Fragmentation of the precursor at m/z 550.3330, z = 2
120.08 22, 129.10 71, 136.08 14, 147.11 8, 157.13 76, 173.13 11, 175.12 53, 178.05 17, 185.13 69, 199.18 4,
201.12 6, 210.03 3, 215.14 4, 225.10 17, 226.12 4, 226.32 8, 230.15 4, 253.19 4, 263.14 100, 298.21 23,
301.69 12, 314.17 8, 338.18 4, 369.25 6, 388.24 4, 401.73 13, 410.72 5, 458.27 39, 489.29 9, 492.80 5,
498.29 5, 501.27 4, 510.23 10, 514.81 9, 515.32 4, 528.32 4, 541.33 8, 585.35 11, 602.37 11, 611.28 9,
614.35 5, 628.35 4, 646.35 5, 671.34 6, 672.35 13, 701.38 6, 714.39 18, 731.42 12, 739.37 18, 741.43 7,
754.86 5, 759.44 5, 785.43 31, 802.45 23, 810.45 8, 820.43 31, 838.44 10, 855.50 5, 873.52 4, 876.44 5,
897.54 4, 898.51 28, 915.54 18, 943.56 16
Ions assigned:
a2+: 157.13
b2+: 185.13
y1+: 175.12
y8++: 458.27
y7-NH3+: 785.43
y8-NH3+: 898.51
y7+: 802.45
b3+: 298.21
y8+: 915.54
y6-NH3+: 714.39
y7++: 401.73
y6+: 731.42
y5++: 301.69
y5-NH3+: 585.35
y5+: 602.37
y4+: 489.29
y9++: 514.81
int LAE: 314.17
p-H2O++: 541.33
b4+: 369.25
b5+: 498.29
int LT: 215.14
y3+: 388.24
Peptide call: AILAELTGRR
Certainty: 0.99
Calculated mass: 1098.6509 Da
Precursor mass error: +0.5 ppm
Matched intensity: 50%
Bonds covered: 8 of 9
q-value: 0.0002
Observed mass: 1098.651 Da
Stretches of unproven order: G8-R9

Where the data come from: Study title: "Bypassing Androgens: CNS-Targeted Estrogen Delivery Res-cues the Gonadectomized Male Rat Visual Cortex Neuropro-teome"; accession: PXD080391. Sample: Rattus norvegicus. Recorded for this sample: strain: Brown Norway; material: visual cortex. Proteolytic enzyme: trypsin. For these measurements the instrument was Orbitrap Exploris 480.